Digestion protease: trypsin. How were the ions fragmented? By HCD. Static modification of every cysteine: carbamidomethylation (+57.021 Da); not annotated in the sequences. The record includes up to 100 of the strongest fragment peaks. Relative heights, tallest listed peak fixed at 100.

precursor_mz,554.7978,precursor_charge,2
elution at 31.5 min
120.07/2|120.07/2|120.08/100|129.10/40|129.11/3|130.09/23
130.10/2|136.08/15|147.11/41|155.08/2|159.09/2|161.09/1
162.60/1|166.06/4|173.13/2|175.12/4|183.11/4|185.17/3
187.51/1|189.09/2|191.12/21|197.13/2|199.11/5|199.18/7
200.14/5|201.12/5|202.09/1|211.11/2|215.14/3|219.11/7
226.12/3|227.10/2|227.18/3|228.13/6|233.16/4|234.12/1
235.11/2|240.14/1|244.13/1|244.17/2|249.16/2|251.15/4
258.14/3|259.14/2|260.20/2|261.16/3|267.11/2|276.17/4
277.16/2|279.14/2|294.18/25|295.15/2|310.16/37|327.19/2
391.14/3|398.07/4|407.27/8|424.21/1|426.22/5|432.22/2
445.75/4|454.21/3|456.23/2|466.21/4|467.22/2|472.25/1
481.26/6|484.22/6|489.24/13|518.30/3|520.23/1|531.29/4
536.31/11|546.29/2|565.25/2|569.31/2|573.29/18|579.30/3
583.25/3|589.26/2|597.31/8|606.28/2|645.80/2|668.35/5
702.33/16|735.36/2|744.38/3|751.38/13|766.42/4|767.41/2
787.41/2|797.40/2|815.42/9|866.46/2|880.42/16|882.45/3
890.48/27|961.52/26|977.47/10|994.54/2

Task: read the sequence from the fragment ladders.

Precursor record: m/z 554.7978 | charge 2+ | neutral mass 1107.581 Da.

Reading from the C-terminal end, the y series starts at water plus a proton (19.018):
y1 147.11: +128.09 = K
y2 294.18: +147.07 = F
y3 407.27: +113.09 = L/I
y4 536.31: +129.04 = E
y5 890.48: +354.17 = K(+226.08)
y6 961.52: +71.04 = A
Remaining mass between the last y ion and MH+: 147.07 = F

The b-ion series, read from the N-terminus, with a start of 1.007 (one proton):
b2 219.11: +218.10 = a mass that would fit A + F
b3 573.29: +354.18 = K(+226.08)
b4 702.33: +129.04 = E
b5 815.42: +113.09 = L/I
Last b ion to MH+ minus water: 275.16 = a mass that would fit F + K

The match is FAK[+226.0776]EIFK (calculated mass 1107.579 Da). The mass differences alone cannot distinguish L from I.

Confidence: strong, 90%
Peak identities: 147.11: y1 | 294.18: y2 | 407.27: y3 | 536.31: y4 | 890.48: y5 | 445.75: y5++ | 961.52: y6 | 481.26: y6++ | 219.11: b2 | 573.29: b3 | 702.33: b4 | 815.42: b5 | 129.10: y1-H2O | 130.09: y1-NH3 | 276.17: y2-H2O | 277.16: y2-NH3 | 518.30: y4-H2O | 472.25: y6-H2O++ | 797.40: b5-H2O | 191.12: a2 | 546.29: parent-NH3++ | 233.16: internal IF-CO | 261.16: internal IF | 426.22: internal AK[+226.0776] | 456.23: internal K[+226.0776]E-CO | 466.21: internal K[+226.0776]E-H2O | 484.22: internal K[+226.0776]E | 597.31: internal K[+226.0776]EI | 668.35: internal AK[+226.0776]EI | 744.38: internal K[+226.0776]EIF | 120.08: Imm-F